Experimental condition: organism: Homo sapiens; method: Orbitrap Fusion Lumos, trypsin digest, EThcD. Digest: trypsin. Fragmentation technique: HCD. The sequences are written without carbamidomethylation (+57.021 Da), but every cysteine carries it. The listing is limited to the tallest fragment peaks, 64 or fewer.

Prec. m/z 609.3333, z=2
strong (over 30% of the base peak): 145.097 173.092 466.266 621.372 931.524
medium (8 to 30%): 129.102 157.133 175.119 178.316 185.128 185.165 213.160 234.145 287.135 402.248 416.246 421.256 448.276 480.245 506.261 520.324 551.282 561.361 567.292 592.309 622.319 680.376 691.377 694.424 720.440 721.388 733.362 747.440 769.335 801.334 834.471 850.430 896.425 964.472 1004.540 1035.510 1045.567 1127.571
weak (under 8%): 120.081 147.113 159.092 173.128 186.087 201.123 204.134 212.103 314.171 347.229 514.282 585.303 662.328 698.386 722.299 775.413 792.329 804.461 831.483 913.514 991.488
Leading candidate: TANPSWLTISK
Est. probability: 75%
Close rivals: TANPSWLTLSK - 25%
Mass alone cannot separate the I and L versions.
Precursor neutral mass: 1216.652 Da
Explained peaks (first sequence): 129.102 y1-H2O, 145.097 a2, 147.113 y1, 159.092 imm(W), 173.092 b2, 234.145 y2, 287.135 b3, 347.229 y3, 448.276 y4, 466.266 y8^2, 514.282 y9-H2O^2, 561.361 y5, 585.303 PSWLT internal, 698.386 PSWLTI internal, 747.440 y6, 834.471 y7, 913.514 y8-H2O, 931.524 y8, 1045.567 y9
Likely interfering peptide: M[Oxidation]CATGHRPICQDTGIVTVFVR (4+, m/z 609.30): 175.119 y1, 421.256 y3, 520.324 y4, 621.372 y5, 720.440 y6